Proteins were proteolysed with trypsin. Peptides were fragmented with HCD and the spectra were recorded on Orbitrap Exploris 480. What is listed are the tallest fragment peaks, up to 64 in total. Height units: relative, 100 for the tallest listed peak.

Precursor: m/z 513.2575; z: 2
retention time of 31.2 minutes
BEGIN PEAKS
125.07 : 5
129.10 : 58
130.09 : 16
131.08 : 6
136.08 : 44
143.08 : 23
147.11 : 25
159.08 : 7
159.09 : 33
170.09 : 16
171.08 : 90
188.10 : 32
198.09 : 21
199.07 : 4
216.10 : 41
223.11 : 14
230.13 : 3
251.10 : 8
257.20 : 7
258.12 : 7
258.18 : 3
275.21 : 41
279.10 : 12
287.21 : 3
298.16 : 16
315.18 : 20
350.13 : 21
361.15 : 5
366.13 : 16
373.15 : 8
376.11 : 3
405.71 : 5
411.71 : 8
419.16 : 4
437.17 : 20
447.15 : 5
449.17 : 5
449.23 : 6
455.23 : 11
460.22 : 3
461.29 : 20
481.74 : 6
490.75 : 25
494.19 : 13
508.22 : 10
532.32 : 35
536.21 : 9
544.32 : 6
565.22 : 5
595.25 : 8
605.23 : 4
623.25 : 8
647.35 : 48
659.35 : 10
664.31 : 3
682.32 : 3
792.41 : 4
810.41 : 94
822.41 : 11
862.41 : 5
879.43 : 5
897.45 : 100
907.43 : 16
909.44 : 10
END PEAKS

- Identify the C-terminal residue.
  K = lysine.

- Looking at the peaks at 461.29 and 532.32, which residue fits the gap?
  The spacing comes out at 71.03. That corresponds to alanine (A), residue mass 71.04.

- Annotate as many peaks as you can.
  y1 +K = 147.11; y2 +K = 275.21; y3 +W = 461.29; y4 +A = 532.32; y5 +D = 647.35; y6 +Y = 810.41; y6++ = 405.71; y7 +S = 897.45; y7++ = 449.23; b2 +(cam)-AS = 216.10; b4 +YD = 494.19; b5 +A = 565.22; y1-H2O = 129.10; y1-NH3 = 130.09; y2-H2O = 257.20; y2-NH3 = 258.18; y6-H2O = 792.41; y7-H2O = 879.43; b2-H2O = 198.09; b3-H2O = 361.15; a2 = 188.10; int SY-CO = 223.11; int AW-CO = 230.13; int SY = 251.10; int AW = 258.12; int YD = 279.10; int WK = 315.18; int YDA = 350.13; int SYD = 366.13; int DAW = 373.15; int SYDA = 437.17; int YDAW = 536.21; Imm-Y = 136.08; Imm-W = 159.09

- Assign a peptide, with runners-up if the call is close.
  (cam)-ASYDAWKK
Match confidence: 90%

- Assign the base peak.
  The annotation at m/z 897.45 is y7, which stands for the last 7 residues (SYDAWKK), charge 1+.

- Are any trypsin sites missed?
  Count: 1. Location: after K7.